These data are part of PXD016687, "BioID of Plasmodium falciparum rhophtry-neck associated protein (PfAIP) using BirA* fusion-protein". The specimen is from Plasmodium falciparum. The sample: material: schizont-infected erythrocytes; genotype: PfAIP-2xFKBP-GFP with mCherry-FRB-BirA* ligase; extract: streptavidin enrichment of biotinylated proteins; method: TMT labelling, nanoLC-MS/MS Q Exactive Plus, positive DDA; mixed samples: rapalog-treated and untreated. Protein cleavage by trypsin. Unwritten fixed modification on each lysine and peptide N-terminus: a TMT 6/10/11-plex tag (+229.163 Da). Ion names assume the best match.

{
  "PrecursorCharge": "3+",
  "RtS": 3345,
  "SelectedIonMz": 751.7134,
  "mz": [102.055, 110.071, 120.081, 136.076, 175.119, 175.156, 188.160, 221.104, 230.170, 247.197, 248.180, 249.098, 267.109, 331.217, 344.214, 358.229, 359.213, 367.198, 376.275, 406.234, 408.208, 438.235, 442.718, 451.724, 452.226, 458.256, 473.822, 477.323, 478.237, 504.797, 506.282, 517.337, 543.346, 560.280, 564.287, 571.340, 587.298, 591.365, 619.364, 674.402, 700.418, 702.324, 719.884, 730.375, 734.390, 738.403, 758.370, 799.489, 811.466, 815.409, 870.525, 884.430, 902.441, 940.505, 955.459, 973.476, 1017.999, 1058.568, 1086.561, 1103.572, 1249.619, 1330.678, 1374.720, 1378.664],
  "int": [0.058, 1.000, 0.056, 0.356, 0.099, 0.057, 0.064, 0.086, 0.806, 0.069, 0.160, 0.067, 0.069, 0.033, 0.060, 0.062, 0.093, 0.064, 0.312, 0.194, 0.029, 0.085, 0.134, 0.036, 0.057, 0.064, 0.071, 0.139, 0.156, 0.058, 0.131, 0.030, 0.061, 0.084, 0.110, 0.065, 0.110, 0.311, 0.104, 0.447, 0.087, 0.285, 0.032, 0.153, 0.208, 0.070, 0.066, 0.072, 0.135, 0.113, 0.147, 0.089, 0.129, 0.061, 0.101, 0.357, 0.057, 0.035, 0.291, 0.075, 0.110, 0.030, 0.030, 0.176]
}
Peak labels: {"imm E": 102.055, "imm H": 110.071, "imm Y": 136.076, "cleaved tag": 230.170, "int(EH-H2O)": 249.098, "int(EH)": 267.109, "b1": 358.229, "y1": 376.275, "y5-CH4SO 2+": 406.234, "y5 2+": 438.235, "y2": 477.323, "b3": 587.298, "y3": 591.365, "y4-CH4SO": 674.402, "b4": 702.324, "precursor-CH4SO 3+": 730.375, "y4": 738.403, "b11 2+": 758.370, "y5-CH4SO": 811.466, "b5": 815.409, "b6-H2O": 884.430, "b6": 902.441, "y6-CH4SO": 940.505, "b7-H2O": 955.459, "b7": 973.476, "a8": 1058.568, "b8": 1086.561, "y7-CH4SO": 1103.572, "b9": 1249.619, "y10-CH4SO": 1374.720, "b10": 1378.664}
Suggested sequence: QNDDISALYEHM[+15.9949]NTK
Assignment confidence: 99%
Other contenders: -
Formula: C90[13C]8H155N23[15N]2O33S | Calculated monoisotopic mass: 2252.1149 Da | Error: +1.5 ppm | Explained intensity: 70% | Cleavages seen: 13 of 14 | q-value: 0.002 | From protein: Merozoite TRAP-like protein (PF3D7_1028700, Q8IJB7) | Location: 395-409